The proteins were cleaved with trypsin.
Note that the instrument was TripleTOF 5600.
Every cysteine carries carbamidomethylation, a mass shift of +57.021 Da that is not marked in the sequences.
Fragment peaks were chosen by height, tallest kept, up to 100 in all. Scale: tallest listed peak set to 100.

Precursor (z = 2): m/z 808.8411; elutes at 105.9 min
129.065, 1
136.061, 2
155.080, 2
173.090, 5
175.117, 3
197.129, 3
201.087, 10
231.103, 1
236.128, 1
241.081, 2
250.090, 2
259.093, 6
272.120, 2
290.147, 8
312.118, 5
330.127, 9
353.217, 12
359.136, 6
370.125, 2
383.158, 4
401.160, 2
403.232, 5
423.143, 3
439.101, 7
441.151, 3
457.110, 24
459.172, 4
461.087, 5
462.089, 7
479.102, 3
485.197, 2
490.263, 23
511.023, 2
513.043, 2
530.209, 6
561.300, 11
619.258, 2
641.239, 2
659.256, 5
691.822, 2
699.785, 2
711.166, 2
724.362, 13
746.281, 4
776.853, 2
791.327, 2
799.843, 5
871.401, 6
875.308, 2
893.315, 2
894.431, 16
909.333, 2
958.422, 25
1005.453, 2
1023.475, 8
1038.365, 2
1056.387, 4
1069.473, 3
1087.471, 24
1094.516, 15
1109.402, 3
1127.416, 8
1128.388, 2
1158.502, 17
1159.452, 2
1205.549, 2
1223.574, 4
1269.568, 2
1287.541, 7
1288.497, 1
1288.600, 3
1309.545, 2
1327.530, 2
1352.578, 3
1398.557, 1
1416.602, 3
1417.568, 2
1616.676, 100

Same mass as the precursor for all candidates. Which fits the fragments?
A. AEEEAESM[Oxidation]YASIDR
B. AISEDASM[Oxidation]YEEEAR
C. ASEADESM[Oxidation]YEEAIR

A, that is, AEEEAESM[Oxidation]YASIDR.

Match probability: 0.99
Marked peaks: a2 = 173.090 | y1 = 175.117 | b2 = 201.087 | internal EE-H2O = 241.081 | internal EE = 259.093 | y2 = 290.147 | b3-H2O = 312.118 | b3 = 330.127 | y3 = 403.232 | b4 = 459.172 | y4 = 490.263 | b5 = 530.209 | y5 = 561.300 | b6-H2O = 641.239 | b6 = 659.256 | y12-H2O++ = 699.785 | y6 = 724.362 | b7 = 746.281 | p-H2O++ = 799.843 | y7 = 871.401 | b8-H2O = 875.308 | b8 = 893.315 | y8-CH4SO = 894.431 | y8 = 958.422 | y9-CH4SO = 1023.475 | b9-H2O = 1038.365 | b9 = 1056.387 | y9-H2O = 1069.473 | y9 = 1087.471 | y10-CH4SO = 1094.516 | b10-H2O = 1109.402 | b10 = 1127.416 | y10 = 1158.502 | y11 = 1287.541 | b12-H2O = 1309.545 | b12 = 1327.530 | y12-H2O = 1398.557 | y12 = 1416.602 | p = 1616.676